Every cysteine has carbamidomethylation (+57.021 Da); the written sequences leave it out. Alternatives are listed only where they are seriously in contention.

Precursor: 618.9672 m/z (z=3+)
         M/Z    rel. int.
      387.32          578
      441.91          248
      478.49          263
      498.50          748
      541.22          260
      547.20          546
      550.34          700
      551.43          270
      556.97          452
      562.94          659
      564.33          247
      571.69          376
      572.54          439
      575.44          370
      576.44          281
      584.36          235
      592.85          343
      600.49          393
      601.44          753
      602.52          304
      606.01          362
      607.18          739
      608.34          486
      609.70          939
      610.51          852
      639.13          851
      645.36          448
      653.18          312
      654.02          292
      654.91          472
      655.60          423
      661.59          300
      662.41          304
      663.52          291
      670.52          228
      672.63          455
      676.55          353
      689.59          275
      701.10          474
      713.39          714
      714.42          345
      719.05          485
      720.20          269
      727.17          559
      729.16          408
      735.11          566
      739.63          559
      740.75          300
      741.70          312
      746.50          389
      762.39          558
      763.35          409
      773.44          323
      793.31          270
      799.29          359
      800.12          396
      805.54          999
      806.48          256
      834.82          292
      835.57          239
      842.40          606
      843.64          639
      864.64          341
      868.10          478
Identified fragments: 387.32 = y3 +PDR, 550.34 = y4 +Y, 713.39 = y5 +Y, 842.40 = y6 +E, 478.49 = y7 2+ +I, 564.33 = y9 2+ +AT, 834.82 = y14 2+, 735.11 = b13 2+, 441.91 = b9-H2O 2+, 551.43 = y4 M+1, 714.42 = y5 M+1
Peptide: VSLADQNATIEYYPDR
Certainty: very likely
Matched intensity: 17% | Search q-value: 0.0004 | Observed mass: 1853.880 Da

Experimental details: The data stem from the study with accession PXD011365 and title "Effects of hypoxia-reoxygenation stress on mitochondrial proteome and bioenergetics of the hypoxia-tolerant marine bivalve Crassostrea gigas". The material is from Magallana gigas. Conditions of this sample: material: gill mitochondria; extract: phosphoprotein-enriched mitochondrial proteins. Enzymatic digestion was performed using trypsin. Fragmentation technique: CID. The fragment scans are low resolution (about ±0.5 m/z).